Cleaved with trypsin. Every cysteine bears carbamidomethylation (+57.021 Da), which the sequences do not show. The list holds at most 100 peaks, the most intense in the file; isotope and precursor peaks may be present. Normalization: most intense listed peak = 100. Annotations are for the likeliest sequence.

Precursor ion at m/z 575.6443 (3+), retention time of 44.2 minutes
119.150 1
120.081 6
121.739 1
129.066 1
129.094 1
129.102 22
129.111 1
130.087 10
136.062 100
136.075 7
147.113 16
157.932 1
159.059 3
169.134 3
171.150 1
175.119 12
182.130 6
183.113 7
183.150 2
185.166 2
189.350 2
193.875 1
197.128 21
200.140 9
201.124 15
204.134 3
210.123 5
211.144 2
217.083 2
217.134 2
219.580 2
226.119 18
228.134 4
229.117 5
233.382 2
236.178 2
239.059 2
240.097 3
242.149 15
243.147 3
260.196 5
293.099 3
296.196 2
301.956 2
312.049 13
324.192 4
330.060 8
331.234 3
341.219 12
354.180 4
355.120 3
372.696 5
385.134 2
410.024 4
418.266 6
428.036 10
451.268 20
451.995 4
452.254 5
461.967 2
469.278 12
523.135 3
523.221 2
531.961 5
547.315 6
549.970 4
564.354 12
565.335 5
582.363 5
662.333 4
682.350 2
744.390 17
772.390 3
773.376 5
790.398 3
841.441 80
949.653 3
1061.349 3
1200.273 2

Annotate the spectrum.
129.102 -> y1-H2O+ | 451.268 -> b4-H2O+ | 147.113 -> y1+ | 201.124 -> y4-NH3++ | 469.278 -> b4+ | 564.354 -> b5-H2O+ | 341.219 -> b3+ | 130.087 -> y1-NH3+ | 200.140 -> a2+ | 547.315 -> y5+ | 418.266 -> y4+ | 260.196 -> y2+ | 210.123 -> b2-H2O+ | 773.376 -> y7-NH3+ | 582.363 -> b5+ | 565.335 -> b5-NH3+ | 452.254 -> b4-NH3+ | 662.333 -> y6+ | 324.192 -> b3-NH3+ | 354.180 -> internal PQQ | 228.134 -> b2+ | 772.390 -> y7-H2O+ | 790.398 -> y7+ | 331.234 -> y3+

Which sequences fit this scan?
QVIQLPQQQDESALK
Match probability: 99%

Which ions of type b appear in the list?
b2, b3, b4 and b5.

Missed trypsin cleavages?
Zero missed sites.

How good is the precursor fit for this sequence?
Theory gives m/z 575.6441; the error is then +0.4 ppm.